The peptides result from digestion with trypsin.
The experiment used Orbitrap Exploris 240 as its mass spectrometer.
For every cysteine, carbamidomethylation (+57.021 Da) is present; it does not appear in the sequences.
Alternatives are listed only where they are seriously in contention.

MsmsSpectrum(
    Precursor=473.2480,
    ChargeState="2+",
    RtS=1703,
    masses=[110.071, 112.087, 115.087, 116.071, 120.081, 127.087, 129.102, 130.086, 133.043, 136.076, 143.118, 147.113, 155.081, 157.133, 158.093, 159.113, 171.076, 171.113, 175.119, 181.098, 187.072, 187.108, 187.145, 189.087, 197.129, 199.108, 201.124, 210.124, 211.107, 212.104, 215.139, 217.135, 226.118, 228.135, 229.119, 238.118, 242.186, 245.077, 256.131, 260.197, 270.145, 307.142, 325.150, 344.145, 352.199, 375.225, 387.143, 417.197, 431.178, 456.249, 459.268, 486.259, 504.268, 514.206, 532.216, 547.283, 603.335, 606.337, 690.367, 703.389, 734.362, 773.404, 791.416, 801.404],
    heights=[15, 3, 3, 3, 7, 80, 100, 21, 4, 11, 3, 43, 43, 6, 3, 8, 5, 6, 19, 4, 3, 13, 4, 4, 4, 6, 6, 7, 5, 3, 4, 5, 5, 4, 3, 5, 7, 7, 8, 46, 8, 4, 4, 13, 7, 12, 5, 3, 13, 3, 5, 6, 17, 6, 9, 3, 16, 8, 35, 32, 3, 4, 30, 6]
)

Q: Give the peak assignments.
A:
127.087,a2
129.102,y1-18
130.086,y1-17
147.113,y1
155.081,b2
159.113,internal SV-28
171.076,internal TS-18
171.113,internal PT-28
181.098,internal PT-18
187.108,internal SV
189.087,internal TS
199.108,internal PT
201.124,internal VE-28
211.107,internal VE-18
228.135,a3
229.119,internal VE
238.118,b3-18
242.186,y2-18
245.077,internal ED
256.131,b3
260.197,y2
325.150,b4-18
344.145,internal VED
375.225,y3
417.197,internal TSVE
431.178,internal SVED
486.259,y4-18
504.268,y4
603.335,y5
690.367,y6
773.404,y7-18
791.416,y7

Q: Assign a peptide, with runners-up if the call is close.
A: GPTSVEDIK
Probability: 99%